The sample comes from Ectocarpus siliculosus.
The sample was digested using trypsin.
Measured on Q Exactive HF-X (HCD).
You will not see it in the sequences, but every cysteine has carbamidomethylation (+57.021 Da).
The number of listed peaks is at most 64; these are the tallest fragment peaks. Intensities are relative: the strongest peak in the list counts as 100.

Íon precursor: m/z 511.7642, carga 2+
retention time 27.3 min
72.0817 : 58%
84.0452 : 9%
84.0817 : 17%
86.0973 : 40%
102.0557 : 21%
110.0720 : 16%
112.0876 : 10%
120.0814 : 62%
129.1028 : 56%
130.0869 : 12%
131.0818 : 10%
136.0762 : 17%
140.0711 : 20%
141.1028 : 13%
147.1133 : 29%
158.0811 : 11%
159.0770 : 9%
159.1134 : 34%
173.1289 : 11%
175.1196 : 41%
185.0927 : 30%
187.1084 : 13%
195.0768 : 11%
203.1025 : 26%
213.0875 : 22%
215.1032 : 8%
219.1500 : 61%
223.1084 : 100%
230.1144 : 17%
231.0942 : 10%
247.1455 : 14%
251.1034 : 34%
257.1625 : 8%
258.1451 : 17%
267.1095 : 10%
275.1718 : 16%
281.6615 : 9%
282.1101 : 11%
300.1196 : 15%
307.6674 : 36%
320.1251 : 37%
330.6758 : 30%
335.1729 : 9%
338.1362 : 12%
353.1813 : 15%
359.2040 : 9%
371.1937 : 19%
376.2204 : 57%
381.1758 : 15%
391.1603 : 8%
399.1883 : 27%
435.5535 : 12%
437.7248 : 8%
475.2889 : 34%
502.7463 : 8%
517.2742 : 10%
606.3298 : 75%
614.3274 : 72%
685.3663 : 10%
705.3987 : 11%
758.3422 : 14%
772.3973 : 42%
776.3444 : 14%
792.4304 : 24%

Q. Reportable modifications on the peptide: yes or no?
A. Modifications to report: none.

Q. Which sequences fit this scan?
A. ETSVMVTQK
How sure: 0.99
Close rivals: nothing close

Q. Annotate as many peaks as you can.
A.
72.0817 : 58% imm V
84.0452 : 9% imm E-H2O
84.0817 : 17% imm K-NH3
86.0973 : 40% ?
102.0557 : 21% a1
110.0720 : 16% ?
112.0876 : 10% ?
120.0814 : 62% ?
129.1028 : 56% y1-H2O
130.0869 : 12% y1-NH3
131.0818 : 10% ?
136.0762 : 17% ?
140.0711 : 20% ?
141.1028 : 13% ?
147.1133 : 29% y1
158.0811 : 11% ?
159.0770 : 9% ?
159.1134 : 34% ?
173.1289 : 11% ?
175.1196 : 41% ?
185.0927 : 30% ?
187.1084 : 13% ?
195.0768 : 11% ?
203.1025 : 26% a2
213.0875 : 22% b2-H2O
215.1032 : 8% ?
219.1500 : 61% ?
223.1084 : 100% ?
230.1144 : 17% ?
231.0942 : 10% ?
247.1455 : 14% ?
251.1034 : 34% ?
257.1625 : 8% y2-H2O
258.1451 : 17% y2-NH3
267.1095 : 10% ?
275.1718 : 16% y2
281.6615 : 9% ?
282.1101 : 11% ?
300.1196 : 15% b3-H2O
307.6674 : 36% ?
320.1251 : 37% ?
330.6758 : 30% ?
335.1729 : 9% ?
338.1362 : 12% ?
353.1813 : 15% ?
359.2040 : 9% ?
371.1937 : 19% ?
376.2204 : 57% y3
381.1758 : 15% ?
391.1603 : 8% ?
399.1883 : 27% b4-H2O
435.5535 : 12% ?
437.7248 : 8% ?
475.2889 : 34% y4
502.7463 : 8% ?
517.2742 : 10% ?
606.3298 : 75% y5
614.3274 : 72% ?
685.3663 : 10% ?
705.3987 : 11% y6
758.3422 : 14% ?
772.3973 : 42% ?
776.3444 : 14% ?
792.4304 : 24% y7
Probable second peptide in the scan: SYSAPSAPSR (2+, m/z 511.75): y1 175.12, b2 251.10, b3 338.14, y3 359.20, y5 517.27, y6 614.33, y7 685.37, y8 772.40